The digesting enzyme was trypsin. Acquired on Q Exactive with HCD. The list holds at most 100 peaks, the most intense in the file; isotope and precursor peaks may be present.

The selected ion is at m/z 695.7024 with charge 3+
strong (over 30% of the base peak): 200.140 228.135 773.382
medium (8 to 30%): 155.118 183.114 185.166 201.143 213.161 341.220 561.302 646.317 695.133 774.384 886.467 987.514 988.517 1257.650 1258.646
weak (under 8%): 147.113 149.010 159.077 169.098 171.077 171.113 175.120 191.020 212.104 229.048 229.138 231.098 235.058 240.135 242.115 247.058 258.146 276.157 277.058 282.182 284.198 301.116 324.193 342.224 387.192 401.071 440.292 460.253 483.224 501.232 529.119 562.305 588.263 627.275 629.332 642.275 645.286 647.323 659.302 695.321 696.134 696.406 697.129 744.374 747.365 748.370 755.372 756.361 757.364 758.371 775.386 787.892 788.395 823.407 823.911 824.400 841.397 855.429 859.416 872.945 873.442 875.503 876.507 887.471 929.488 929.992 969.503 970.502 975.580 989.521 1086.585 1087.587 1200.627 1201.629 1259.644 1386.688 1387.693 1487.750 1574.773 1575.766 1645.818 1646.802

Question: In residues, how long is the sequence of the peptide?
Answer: It has 19 residues.

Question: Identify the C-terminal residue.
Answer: Lysine (K).

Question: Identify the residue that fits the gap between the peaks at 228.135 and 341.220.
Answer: Gap of 113.085 observed, consistent with residue mass 113.084 for leucine or isoleucine (L/I).

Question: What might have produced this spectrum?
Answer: NIIVASTEGNVTIPDREEK
Est. probability: 0.99

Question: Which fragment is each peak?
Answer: 200.140 (a2), 773.382 (y6), 228.135 (b2), 987.514 (y8), 341.220 (b3), 774.384 (y6 isotope), 185.166 (IV-CO internal), 988.517 (y8 isotope), 1257.650 (y11), 213.161 (IV internal), 201.143 (a2 isotope), 561.302 (y4), 886.467 (y7), 1258.646 (y11 isotope), 1086.585 (y9), 823.407 (y15(2+)), 756.361 (y6-NH3), 229.138 (b2 isotope), 775.386 (y6 2nd isotope), 872.945 (y16(2+)), 873.442 (y16(2+) isotope), 823.911 (y15(2+) isotope), 755.372 (y6-H2O), 787.892 (y14(2+)), 1386.688 (y12), 1087.587 (y9 isotope), 1200.627 (y10), 989.521 (y8 2nd isotope), 887.471 (y7 isotope), 258.146 (y2-H2O), 171.113 (VA internal), 342.224 (b3 isotope), 147.113 (y1), 659.302 (y5-NH3), 1645.818 (y15), 627.275 (PDREE internal), 1387.693 (y12 isotope), 788.395 (y14(2+) isotope), 929.992 (y17(2+) isotope), 1259.644 (y11 2nd isotope), 284.198 (IVA internal), 1201.629 (y10 isotope), 1574.773 (y14), 744.374 (y13(2+)), 969.503 (y8-H2O), 757.364 (y6-NH3 isotope), 929.488 (y17(2+)), 562.305 (y4 isotope), 276.157 (y2), 1487.750 (y13), 440.292 (b4), 387.192 (y6(2+)), 301.116 (EGN internal), 159.077 (AS internal), 324.193 (b3-NH3), 1575.766 (y14 isotope), 231.098 (TE internal), 970.502 (y8-H2O isotope), 629.332 (y11(2+))

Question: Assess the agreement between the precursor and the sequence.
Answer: Theoretical m/z 695.6989; mass error +5.0 ppm.